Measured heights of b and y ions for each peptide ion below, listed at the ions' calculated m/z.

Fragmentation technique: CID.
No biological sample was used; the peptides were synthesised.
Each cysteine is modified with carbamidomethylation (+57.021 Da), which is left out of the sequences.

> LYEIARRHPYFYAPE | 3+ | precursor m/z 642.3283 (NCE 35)
245.113(169) <y2>, 723.886(31) <b11++>, 805.417(123) <b12++>, 824.915(31) <y13++>
840.936(999) <b13++>

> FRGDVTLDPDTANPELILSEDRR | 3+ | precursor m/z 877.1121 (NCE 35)
331.220(80) <y2>, 476.225(50) <b4>, 501.291(30) <y8++>, 575.294(10) <b5>
614.338(30) <y10++>, 662.322(10) <y5>, 671.360(10) <y11++>, 706.878(10) <y12++>
757.402(460) <y13++>, 789.425(20) <b7>, 814.916(20) <y14++>, 863.442(999) <y15++>
904.452(649) <b8>, 920.955(20) <y16++>, 927.965(30) <b17++>, 984.507(20) <b18++>
1028.021(30) <y18++>, 1077.556(70) <y19++>, 1116.532(110) <b10>, 1150.058(60) <b21++>
1163.580(40) <y21++>, 1227.669(20) <y10>, 1288.617(20) <b12>, 1402.660(30) <b13>

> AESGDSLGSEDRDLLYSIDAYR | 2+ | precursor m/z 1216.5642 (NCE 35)
409.219(190) <y3>, 524.246(20) <y4>, 637.330(10) <y5>, 660.284(10) <b7>
692.865(150) <y11++>, 724.362(60) <y6>, 750.378(50) <y12++>, 858.415(10) <y14++>
886.926(20) <y15++>, 887.426(100) <y7>, 943.468(30) <y16++>, 986.984(999) <y17++>
1000.510(40) <y8>, 1012.458(10) <b19++>, 1044.498(20) <y18++>, 1048.406(50) <b11>
1073.008(30) <y19++>, 1113.594(260) <y9>, 1116.524(370) <y20++>, 1181.046(20) <y21++>
1204.508(20) <b12>, 1228.621(60) <y10>, 1319.535(190) <b13>, 1384.722(110) <y11>
1432.619(20) <b14>, 1499.749(30) <y12>, 1545.703(30) <b15>, 1708.766(30) <b16>
1908.882(10) <b18>

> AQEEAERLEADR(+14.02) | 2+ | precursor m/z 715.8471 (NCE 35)
304.162(10) <y2>, 329.146(40) <b3>, 375.199(190) <y3>, 387.217(160) <y6++>
451.738(20) <y7++>, 458.188(20) <b4>, 464.230(10) <b8++>, 487.257(220) <y8++>
504.241(90) <y4>, 528.751(20) <b9++>, 529.225(40) <b5>, 551.778(270) <y9++>
564.270(10) <b10++>, 616.299(70) <y10++>, 617.325(170) <y5>, 621.784(10) <b11++>
658.268(50) <b6>, 680.329(40) <y11++>, 773.426(40) <y6>, 814.369(90) <b7>
927.453(60) <b8>, 1056.496(350) <b9>, 1127.533(40) <b10>, 1242.560(999) <b11>

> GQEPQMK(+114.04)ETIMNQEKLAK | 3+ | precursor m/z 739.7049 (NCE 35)
315.130(154) <b3>, 331.234(21) <y3>, 358.719(10) <y6++>, 412.183(10) <b4>
415.740(31) <y7++>, 459.329(51) <y4>, 481.260(31) <y8++>, 537.802(31) <y9++>
540.241(21) <b5>, 588.372(103) <y5>, 628.801(10) <b10++>, 652.848(124) <y11++>
671.282(62) <b6>, 694.321(41) <b11++>, 716.430(51) <y6>, 773.917(113) <y12++>
815.372(10) <b13++>, 830.473(103) <y7>, 839.437(113) <y13++>, 879.893(62) <b14++>
903.466(31) <y14++>, 913.420(31) <b7>, 943.940(144) <b15++>, 951.992(999) <y15++>
961.514(103) <y8>, 1000.482(51) <b16++>, 1016.514(978) <y16++>, 1036.001(154) <b17++>
1042.462(21) <b8>, 1074.598(31) <y9>, 1175.645(10) <y10>, 1256.594(10) <b10>

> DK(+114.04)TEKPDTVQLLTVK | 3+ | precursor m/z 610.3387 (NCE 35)
230.660(10) <y4++>, 246.181(40) <y2>, 347.229(320) <y3>, 351.231(60) <y6++>
358.172(90) <b2>, 400.766(60) <y7++>, 407.209(60) <b6++>, 451.289(40) <y8++>
459.220(10) <b3>, 460.313(260) <y4>, 464.722(300) <b7++>, 515.246(450) <b8++>
557.329(709) <y10++>, 564.780(659) <b9++>, 573.397(460) <y5>, 588.262(30) <b4>
621.377(10) <y11++>, 628.810(180) <b10++>, 685.352(470) <b11++>, 701.456(999) <y6>
716.357(769) <b5>, 736.422(40) <y13++>, 741.894(579) <b12++>, 792.417(130) <b13++>
800.524(230) <y7>, 841.952(100) <b14++>, 901.572(160) <y8>, 928.437(80) <b7>
1016.599(40) <y9>, 1029.485(60) <b8>, 1113.651(50) <y10>, 1128.553(50) <b9>

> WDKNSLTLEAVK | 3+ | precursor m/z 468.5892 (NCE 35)
159.113(28) <y3++>, 280.176(42) <y5++>, 302.114(28) <b2>, 316.145(14) <b5++>
317.218(28) <y3>, 330.700(169) <y6++>, 372.687(422) <b6++>, 387.242(28) <y7++>
423.211(155) <b7++>, 446.261(155) <y4>, 487.779(14) <y9++>, 544.251(28) <b4>
551.827(70) <y10++>, 559.345(253) <y5>, 579.793(28) <b10++>, 609.340(141) <y11++>
629.327(42) <b11++>, 631.283(70) <b5>, 660.393(999) <y6>, 744.367(70) <b6>
773.477(14) <y7>, 845.415(14) <b7>

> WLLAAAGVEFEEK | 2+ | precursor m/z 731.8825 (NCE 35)
276.155(50) <y2>, 300.171(320) <b2>, 390.692(10) <y6++>, 405.198(60) <y3>
413.255(200) <b3>, 484.292(160) <b4>, 490.240(100) <y9++>, 525.759(30) <y10++>
552.266(230) <y4>, 555.329(250) <b5>, 582.301(110) <y11++>, 626.366(649) <b6>
638.843(40) <y12++>, 681.309(320) <y5>, 683.388(190) <b7>, 780.377(200) <y6>
782.456(190) <b8>, 837.399(999) <y7>, 908.436(789) <y8>, 911.499(170) <b9>
979.473(509) <y9>, 1050.510(649) <y10>, 1058.567(110) <b10>, 1163.594(689) <y11>
1187.609(70) <b11>, 1276.678(40) <y12>, 1316.652(90) <b12>

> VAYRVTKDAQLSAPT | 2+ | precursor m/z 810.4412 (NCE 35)
288.155(40) <y3>, 467.261(10) <b8++>, 488.271(40) <y5>, 490.277(110) <b4>
502.780(30) <b9++>, 565.806(20) <y11++>, 566.809(70) <b10++>, 589.346(120) <b5>
616.330(20) <y6>, 623.351(90) <b11++>, 643.857(40) <y12++>, 666.867(140) <b12++>
687.367(40) <y7>, 690.393(380) <b6>, 702.386(999) <b13++>, 725.388(30) <y13++>
750.912(90) <b14++>, 760.907(10) <y14++>, 818.488(170) <b7>, 930.489(50) <y9>
933.515(300) <b8>, 1004.552(160) <b9>, 1031.537(30) <y10>, 1130.605(20) <y11>
1132.611(190) <b10>, 1245.695(140) <b11>, 1332.727(90) <b12>, 1403.764(539) <b13>

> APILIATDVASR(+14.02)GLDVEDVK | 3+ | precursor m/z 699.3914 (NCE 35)
246.181(50) <y2>, 282.181(70) <b3>, 361.208(10) <y3>, 395.265(170) <b4>
409.219(10) <y7++>, 437.729(30) <y8++>, 490.251(20) <y4>, 508.349(180) <b5>
522.788(10) <y9++>, 566.304(60) <y10++>, 579.386(90) <b6>, 589.319(80) <y5>
601.822(40) <y11++>, 611.861(70) <b12++>, 640.372(70) <b13++>, 651.357(130) <y12++>
680.434(20) <b7>, 708.870(60) <y13++>, 754.428(70) <b15++>, 759.394(260) <y14++>
794.912(609) <y15++>, 795.461(619) <b8>, 803.962(50) <b16++>, 817.430(20) <y7>
851.455(999) <y16++>, 868.483(10) <b17++>, 874.452(60) <y8>, 894.529(10) <b9>
907.997(779) <y17++>, 925.997(70) <b18++>, 964.539(390) <y18++>, 965.567(110) <b10>
975.531(20) <b19++>

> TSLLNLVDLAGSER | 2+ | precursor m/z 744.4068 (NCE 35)
302.171(60) <b3>, 304.162(40) <y2>, 391.194(130) <y3>, 415.255(80) <b4>
448.215(779) <y4>, 519.252(450) <y5>, 529.298(70) <b5>, 593.825(30) <y11++>
632.336(400) <y6>, 642.382(250) <b6>, 650.367(70) <y12++>, 747.363(70) <y7>
846.432(999) <y8>, 856.477(120) <b8>, 959.516(330) <y9>, 969.562(140) <b9>
1040.599(310) <b10>, 1073.559(559) <y10>, 1097.620(70) <b11>, 1184.652(30) <b12>
1186.643(150) <y11>, 1299.727(20) <y12>, 1313.695(20) <b13>

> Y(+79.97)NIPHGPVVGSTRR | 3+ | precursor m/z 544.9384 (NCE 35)
288.664(10) <y5++>, 338.198(10) <y6++>, 358.080(250) <b2>, 436.259(20) <y8++>
464.770(110) <y9++>, 471.164(120) <b3>, 519.300(10) <y4>, 533.299(70) <y10++>
581.826(999) <y11++>, 638.368(40) <y12++>, 705.276(20) <b5>

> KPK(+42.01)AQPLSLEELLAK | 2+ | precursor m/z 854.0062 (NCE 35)
331.234(90) <y3>, 396.261(60) <b3>, 403.250(50) <b7++>, 408.247(10) <y7++>
444.318(160) <y4>, 467.298(260) <b4>, 503.308(40) <b9++>, 508.305(40) <y9++>
556.832(20) <y10++>, 567.830(100) <b10++>, 573.361(170) <y5>, 595.356(390) <b5>
632.351(260) <b11++>, 688.893(340) <b12++>, 692.409(40) <b6>, 702.403(150) <y6>
741.432(50) <y13++>, 745.435(150) <b13++>, 780.953(110) <b14++>, 789.959(999) <y14++>
805.493(150) <b7>, 815.487(70) <y7>, 892.525(110) <b8>, 902.519(110) <y8>
1005.609(130) <b9>, 1015.603(40) <y9>, 1112.656(969) <y10>, 1134.652(170) <b10>
1240.715(150) <y11>, 1263.694(250) <b11>, 1311.752(430) <y12>, 1376.778(240) <b12>
1481.857(130) <y13>, 1489.862(380) <b13>, 1560.900(180) <b14>, 1578.910(50) <y14>

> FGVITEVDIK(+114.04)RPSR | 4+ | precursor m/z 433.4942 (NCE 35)
175.119(20) <y1>, 205.097(100) <b2>, 258.156(30) <y4++>, 290.847(70) <y6+++>
304.166(120) <b3>, 329.189(110) <y7+++>, 359.204(50) <y3>, 362.212(509) <y8+++>
379.225(140) <y5++>, 405.226(100) <y9+++>, 417.250(100) <b4>, 438.909(30) <y10+++>
476.604(490) <y11+++>, 490.609(10) <b12+++>, 493.281(999) <y7++>, 509.626(250) <y12+++>
518.297(30) <b5>, 519.619(20) <b13+++>, 528.634(380) <y13+++>, 542.815(609) <y8++>
607.336(250) <y9++>, 647.340(230) <b6>, 657.860(500) <y10++>, 714.402(80) <y11++>
861.435(20) <b8>